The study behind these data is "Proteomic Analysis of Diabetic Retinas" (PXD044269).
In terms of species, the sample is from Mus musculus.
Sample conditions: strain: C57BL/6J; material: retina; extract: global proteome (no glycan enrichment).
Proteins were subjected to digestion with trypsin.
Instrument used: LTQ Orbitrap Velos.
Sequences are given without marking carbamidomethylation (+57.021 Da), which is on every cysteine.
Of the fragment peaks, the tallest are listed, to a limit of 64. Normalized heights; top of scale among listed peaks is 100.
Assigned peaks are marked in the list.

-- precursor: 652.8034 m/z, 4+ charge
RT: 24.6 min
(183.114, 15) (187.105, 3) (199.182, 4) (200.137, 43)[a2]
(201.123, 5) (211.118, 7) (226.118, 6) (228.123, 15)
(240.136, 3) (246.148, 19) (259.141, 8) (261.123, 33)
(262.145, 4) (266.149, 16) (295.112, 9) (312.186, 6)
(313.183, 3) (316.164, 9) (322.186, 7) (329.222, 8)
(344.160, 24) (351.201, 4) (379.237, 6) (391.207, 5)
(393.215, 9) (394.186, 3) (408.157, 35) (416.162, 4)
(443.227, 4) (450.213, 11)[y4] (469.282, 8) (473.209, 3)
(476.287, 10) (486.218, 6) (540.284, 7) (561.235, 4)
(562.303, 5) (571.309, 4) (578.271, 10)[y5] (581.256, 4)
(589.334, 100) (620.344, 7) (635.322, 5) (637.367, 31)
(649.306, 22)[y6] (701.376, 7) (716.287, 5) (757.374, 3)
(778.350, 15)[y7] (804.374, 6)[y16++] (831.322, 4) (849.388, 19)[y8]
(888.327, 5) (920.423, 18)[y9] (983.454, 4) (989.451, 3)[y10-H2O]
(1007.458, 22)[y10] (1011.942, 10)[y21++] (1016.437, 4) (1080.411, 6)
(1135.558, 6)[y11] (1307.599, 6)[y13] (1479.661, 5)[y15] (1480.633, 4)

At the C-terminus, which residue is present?
R, that is, arginine.

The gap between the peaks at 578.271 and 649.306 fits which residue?
The gap equals 71.035 and corresponds to alanine (A), which has a residue mass of 71.037.

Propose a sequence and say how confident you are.
NLTGSLGGGEDKGDGDKSAAEAQGMSR
Chance of being right: 99%

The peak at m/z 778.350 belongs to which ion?
m/z: 778.350 | Ion: y7 | Description: the last 7 residues (EAQGMSR), charge 1+

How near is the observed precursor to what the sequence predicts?
By calculation the m/z is 652.8030, which means an error of +0.5 ppm.

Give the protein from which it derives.
Complexin-3 (Cplx3, Q8R1B5), residues 15 to 41.

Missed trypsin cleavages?
The enzyme failed to cut after K12 and K17, giving a count of 2.